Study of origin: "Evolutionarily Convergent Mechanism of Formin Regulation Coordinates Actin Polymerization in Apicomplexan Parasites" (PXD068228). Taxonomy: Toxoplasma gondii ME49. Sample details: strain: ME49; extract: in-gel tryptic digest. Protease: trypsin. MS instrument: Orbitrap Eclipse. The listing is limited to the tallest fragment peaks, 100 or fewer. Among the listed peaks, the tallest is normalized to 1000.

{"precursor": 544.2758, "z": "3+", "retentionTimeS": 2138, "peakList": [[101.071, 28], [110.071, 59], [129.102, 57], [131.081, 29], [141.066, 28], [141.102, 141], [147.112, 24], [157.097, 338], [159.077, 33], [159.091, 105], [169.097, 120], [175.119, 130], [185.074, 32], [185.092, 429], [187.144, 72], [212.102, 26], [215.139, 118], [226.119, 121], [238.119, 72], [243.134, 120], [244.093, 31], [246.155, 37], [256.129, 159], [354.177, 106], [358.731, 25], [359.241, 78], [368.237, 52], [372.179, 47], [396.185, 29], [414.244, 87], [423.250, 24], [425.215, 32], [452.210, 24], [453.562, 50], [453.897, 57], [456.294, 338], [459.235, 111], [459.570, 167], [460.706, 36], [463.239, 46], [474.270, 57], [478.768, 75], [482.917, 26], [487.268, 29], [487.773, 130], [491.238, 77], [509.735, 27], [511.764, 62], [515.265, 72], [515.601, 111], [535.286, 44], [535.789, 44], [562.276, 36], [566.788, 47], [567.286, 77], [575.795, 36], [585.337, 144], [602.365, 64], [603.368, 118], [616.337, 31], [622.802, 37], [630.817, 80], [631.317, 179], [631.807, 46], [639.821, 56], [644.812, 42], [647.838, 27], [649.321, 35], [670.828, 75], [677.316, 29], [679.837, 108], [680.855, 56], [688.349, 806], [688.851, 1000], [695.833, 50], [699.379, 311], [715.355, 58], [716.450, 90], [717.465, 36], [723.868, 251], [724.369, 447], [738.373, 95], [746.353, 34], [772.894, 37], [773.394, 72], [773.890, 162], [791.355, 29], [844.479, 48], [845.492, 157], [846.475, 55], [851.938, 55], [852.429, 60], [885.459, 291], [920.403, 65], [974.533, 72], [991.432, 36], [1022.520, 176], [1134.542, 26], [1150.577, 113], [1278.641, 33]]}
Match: SPAPQQHWNEPLAR [99%]
Modified residues: none | Theoretical neutral mass: 1629.8012 Da | Matched intensity: 63% | Cleavages seen: 13 of 13 | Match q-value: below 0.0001
Ions assigned:
m/z 175.119: y1
m/z 246.155: y2
m/z 359.241: y3
m/z 456.294: y4
m/z 585.337: y5
m/z 699.379: y6
m/z 885.459: y7
m/z 1022.520: y8
m/z 511.764: y8(2+)
m/z 1150.577: y9
m/z 575.795: y9(2+)
m/z 1278.641: y10
m/z 639.821: y10(2+)
m/z 688.349: y11(2+)
m/z 459.235: y11(3+)
m/z 723.868: y12(2+)
m/z 482.917: y12(3+)
m/z 515.265: y13(3+)
m/z 185.092: b2
m/z 256.129: b3
m/z 746.353: b7
m/z 566.788: y9-18(2+)
m/z 630.817: y10-18(2+)
m/z 679.837: y11-17(2+)
m/z 715.355: y12-17(2+)
m/z 238.119: b3-18
m/z 157.097: a2
m/z 141.102: internal PA-28
m/z 169.097: internal PA
m/z 226.119: internal PQ
m/z 244.093: internal NE
m/z 354.177: internal PQQ
m/z 425.215: internal APQQ
m/z 491.238: internal PQQH
m/z 677.316: internal PQQHW
m/z 791.355: internal PQQHWN
m/z 101.071: Q immonium
m/z 110.071: H immonium
m/z 159.091: W immonium
m/z 459.570: y11(3+) 13C
m/z 515.601: y13(3+) 13C
m/z 688.851: y11(2+) 13C